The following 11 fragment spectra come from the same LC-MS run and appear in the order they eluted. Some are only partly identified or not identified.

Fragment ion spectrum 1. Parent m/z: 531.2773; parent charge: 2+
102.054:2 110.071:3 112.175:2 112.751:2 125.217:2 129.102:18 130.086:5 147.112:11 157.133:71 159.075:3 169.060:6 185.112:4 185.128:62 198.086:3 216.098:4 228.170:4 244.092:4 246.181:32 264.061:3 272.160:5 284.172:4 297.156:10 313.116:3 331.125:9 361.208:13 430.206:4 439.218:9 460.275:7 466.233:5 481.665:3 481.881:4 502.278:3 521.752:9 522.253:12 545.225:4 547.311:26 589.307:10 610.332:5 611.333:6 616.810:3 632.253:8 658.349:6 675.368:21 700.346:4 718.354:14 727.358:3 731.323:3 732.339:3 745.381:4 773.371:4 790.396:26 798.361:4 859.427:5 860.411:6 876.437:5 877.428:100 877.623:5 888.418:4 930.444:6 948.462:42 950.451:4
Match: IASN[+0.9840]QSVDVK [0.99]
Annotation: 877.428 -> y8, 157.133 -> a2, 185.128 -> b2, 948.462 -> y9, 246.181 -> y2, 790.396 -> y7, 547.311 -> y5, 675.368 -> y6, 129.102 -> y1-H2O, 361.208 -> y3, 147.112 -> y1, 331.125 -> SN[+0.9840]Q internal, 439.218 -> y8²⁺, 460.275 -> y4, 930.444 -> y9-H2O, 130.086 -> y1-NH3, 272.160 -> b3, 798.361 -> b8-H2O, 430.206 -> y8-H2O²⁺, 216.098 -> QS internal, 228.170 -> y2-H2O, 244.092 -> N[+0.9840]Q internal, 773.371 -> y7-NH3, 313.116 -> SN[+0.9840]Q-H2O internal, 198.086 -> QS-H2O internal, 159.075 -> AS internal

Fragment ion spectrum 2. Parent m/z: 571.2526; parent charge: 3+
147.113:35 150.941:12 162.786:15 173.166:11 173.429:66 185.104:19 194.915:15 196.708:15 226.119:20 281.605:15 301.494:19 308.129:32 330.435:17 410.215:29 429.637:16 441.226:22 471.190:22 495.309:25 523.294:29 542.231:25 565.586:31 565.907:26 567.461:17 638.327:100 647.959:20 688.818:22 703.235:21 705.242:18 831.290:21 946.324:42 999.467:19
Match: [+27.9949]-RPQLDKDQC[+58.0055]AYC[+58.0055]K [0.90]
Annotation: 638.327 -> b5, 946.324 -> y7, 147.113 -> y1, 308.129 -> y2, 565.586 -> prec-NH3³⁺, 410.215 -> b3, 523.294 -> b4, 542.231 -> y4, 441.226 -> b7²⁺, 471.190 -> y3, 831.290 -> y6, 703.235 -> y5, 226.119 -> PQ internal, 185.104 -> b1

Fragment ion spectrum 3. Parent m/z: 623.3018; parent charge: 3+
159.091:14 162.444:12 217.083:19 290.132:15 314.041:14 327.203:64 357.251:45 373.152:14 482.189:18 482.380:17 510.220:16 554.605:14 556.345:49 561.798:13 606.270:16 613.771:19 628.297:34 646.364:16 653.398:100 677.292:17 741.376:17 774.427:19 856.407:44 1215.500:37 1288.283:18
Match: K[+58.0055]PDQTLDEDDPGAAPLK [0.35]
Annotation: 653.398 -> y7, 327.203 -> y7²⁺, 556.345 -> y6, 357.251 -> y3, 856.407 -> b7, 1215.500 -> b10, 628.297 -> b5, 741.376 -> b6, 510.220 -> b4-NH3

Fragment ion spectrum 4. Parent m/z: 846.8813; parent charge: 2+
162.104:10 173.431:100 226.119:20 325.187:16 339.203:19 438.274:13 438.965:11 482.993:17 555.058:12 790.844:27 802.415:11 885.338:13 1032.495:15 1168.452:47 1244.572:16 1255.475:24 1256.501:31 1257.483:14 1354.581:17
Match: LPQVSPADS[+27.9949]GDYVC[+58.0055]R [0.35]
Annotation: 1168.452 -> y10, 1255.475 -> y11, 339.203 -> b3, 1354.581 -> y12, 325.187 -> PQV internal, 885.338 -> y7, 438.274 -> b4

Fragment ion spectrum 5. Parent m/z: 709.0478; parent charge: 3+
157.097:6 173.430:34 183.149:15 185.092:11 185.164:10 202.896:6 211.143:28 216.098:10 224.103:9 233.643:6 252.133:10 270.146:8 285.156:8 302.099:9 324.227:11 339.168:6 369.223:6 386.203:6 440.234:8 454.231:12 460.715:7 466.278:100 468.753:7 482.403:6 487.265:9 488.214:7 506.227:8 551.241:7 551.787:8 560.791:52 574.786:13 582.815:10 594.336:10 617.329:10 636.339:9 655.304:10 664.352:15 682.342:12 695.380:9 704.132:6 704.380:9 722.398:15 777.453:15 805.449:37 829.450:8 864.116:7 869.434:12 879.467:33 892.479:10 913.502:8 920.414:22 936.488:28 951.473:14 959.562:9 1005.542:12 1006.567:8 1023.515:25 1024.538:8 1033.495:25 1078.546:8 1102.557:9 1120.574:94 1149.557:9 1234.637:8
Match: [+27.9949]-LSPSPTAPILPSGPSTQPPPR [0.35]; else LS[+27.9949]PSPTAPILPSGPSTQPPPR [0.20]; else LSPS[+27.9949]PTAPILPSGPSTQPPPR [0.20]; else LSPSPT[+27.9949]APILPSGPSTQPPPR [0.10]
Annotation (top candidate): 466.278 -> y4, 1120.574 -> y11, 560.791 -> y11²⁺, 879.467 -> y8, 211.143 -> PI internal, 936.488 -> y9, 1023.515 -> y10, 722.398 -> y14²⁺, 183.149 -> PI-CO internal, 682.342 -> b7, 1005.542 -> b10, 454.231 -> PSPTA internal, 324.227 -> PIL internal, 185.092 -> SP internal, 594.336 -> y5, 252.133 -> PTA-H2O internal, 892.479 -> b9, 617.329 -> y12²⁺, 1102.557 -> y11-H2O, 695.380 -> y6, 551.787 -> y11-H2O²⁺, 440.234 -> y8²⁺, 270.146 -> PTA internal, 468.753 -> y9²⁺, 369.223 -> y3, 339.168 -> PSGP internal, 233.643 -> y4²⁺, 157.097 -> SP-CO internal

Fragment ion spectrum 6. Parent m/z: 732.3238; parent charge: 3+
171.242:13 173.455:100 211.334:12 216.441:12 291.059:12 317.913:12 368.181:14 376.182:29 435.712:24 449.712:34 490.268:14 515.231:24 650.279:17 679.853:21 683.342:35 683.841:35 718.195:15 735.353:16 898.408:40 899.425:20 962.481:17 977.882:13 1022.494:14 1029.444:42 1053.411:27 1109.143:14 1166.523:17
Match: RPHETGGYMLEC[+58.0055]LC[+58.0055]LGN[+0.9840]GK [0.75]
Annotation: 1029.444 -> b9, 898.408 -> b8, 449.712 -> b8²⁺, 376.182 -> y4, 1053.411 -> y9, 515.231 -> b9²⁺, 650.279 -> y6, 1166.523 -> y10, 735.353 -> b7, 368.181 -> b7²⁺

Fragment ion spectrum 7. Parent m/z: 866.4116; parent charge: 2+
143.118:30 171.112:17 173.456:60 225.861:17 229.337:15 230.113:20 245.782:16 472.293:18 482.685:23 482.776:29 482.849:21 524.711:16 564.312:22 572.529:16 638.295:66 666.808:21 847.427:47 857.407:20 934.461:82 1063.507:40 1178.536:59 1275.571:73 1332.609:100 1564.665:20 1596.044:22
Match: GITQGPDESPS[+27.9949]AFLER [0.85]
Annotation: 1332.609 -> y12, 934.461 -> y8, 1275.571 -> y11, 638.295 -> y11²⁺, 1178.536 -> y10, 847.427 -> y7, 1063.507 -> y9, 143.118 -> a2, 564.312 -> y4, 666.808 -> y12²⁺, 230.113 -> TQ internal, 857.407 -> prec-H2O²⁺, 171.112 -> b2

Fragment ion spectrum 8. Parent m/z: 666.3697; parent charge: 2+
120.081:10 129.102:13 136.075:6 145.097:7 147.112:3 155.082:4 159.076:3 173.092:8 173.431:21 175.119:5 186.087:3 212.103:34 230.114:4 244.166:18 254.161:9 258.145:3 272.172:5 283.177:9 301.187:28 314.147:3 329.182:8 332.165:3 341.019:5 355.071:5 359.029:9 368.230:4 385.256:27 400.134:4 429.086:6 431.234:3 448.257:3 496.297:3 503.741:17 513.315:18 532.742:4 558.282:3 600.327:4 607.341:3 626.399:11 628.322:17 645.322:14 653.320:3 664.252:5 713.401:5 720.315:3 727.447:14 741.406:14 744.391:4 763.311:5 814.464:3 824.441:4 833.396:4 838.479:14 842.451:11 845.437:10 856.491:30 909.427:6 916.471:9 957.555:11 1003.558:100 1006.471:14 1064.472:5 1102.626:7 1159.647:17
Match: ATGVFT[+27.9949]TLQPLR [0.90]
Annotation: 1003.558 -> y8, 212.103 -> b3-H2O, 856.491 -> y7, 301.187 -> a4, 385.256 -> y3, 513.315 -> y4, 1159.647 -> y10, 727.447 -> y6, 838.479 -> y7-H2O, 626.399 -> y5, 120.081 -> immonium F, 329.182 -> b4, 173.092 -> b2, 145.097 -> a2, 1102.626 -> y9, 175.119 -> y1, 230.114 -> b3, 155.082 -> b2-H2O, 368.230 -> y3-NH3, 258.145 -> TGV internal, 159.076 -> TG internal

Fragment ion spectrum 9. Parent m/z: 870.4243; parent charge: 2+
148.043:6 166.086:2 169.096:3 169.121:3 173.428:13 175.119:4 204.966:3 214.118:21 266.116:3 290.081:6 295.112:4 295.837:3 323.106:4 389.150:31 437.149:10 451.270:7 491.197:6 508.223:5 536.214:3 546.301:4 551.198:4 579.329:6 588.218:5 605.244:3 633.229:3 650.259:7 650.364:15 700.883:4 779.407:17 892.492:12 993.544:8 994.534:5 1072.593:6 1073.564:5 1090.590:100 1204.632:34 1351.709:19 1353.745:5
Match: [+27.9949]-VNM[+15.9949]FNPTLEAQYIR [0.85]
Annotation: 1090.590 -> y9, 1204.632 -> y10, 389.150 -> b3, 214.118 -> a2, 1351.709 -> y11, 779.407 -> y6, 650.364 -> y5, 892.492 -> y7, 993.544 -> y8, 650.259 -> b5, 451.270 -> y3, 1072.593 -> y9-H2O, 579.329 -> y4, 508.223 -> a4, 1073.564 -> y9-NH3, 295.112 -> M[+15.9949]F internal, 175.119 -> y1, 633.229 -> b5-NH3, 536.214 -> b4

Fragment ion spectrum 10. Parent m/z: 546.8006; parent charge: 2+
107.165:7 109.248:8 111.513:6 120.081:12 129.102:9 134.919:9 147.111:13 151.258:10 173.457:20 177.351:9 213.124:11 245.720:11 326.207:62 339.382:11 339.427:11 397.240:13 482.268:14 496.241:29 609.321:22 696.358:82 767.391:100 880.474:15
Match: [+27.9949]-LALASLGYEK [0.90]
Annotation: 767.391 -> y7, 696.358 -> y6, 326.207 -> b3, 496.241 -> y4, 609.321 -> y5, 880.474 -> y8, 147.111 -> y1, 397.240 -> b4, 213.124 -> b2, 129.102 -> y1-H2O

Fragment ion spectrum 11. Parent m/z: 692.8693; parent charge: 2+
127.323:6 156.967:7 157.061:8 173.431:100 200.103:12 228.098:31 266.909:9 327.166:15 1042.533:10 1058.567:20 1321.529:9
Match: [+27.9949]-QAVQILEELADK [0.40]
Annotation: 228.098 -> b2, 1058.567 -> y9, 327.166 -> b3, 200.103 -> a2, 157.061 -> b1

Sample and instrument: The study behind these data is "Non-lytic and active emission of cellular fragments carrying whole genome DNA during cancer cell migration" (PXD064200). The biological material was derived from Mus musculus. The study characterises large non-lytic cellular fragments, termed motile vesicles (MoVes), released by migrating cancer cells, and asks whether they carry genomic DNA and distinct proteins. Vesicle proteins isolated from the conditioned medium of mouse 4T1 breast cancer cells were profiled by LC-MS/MS. Only one run is deposited here, so no comparisons are supported. The proteins had been digested by trypsin. Mass spectrometer used: Orbitrap Fusion.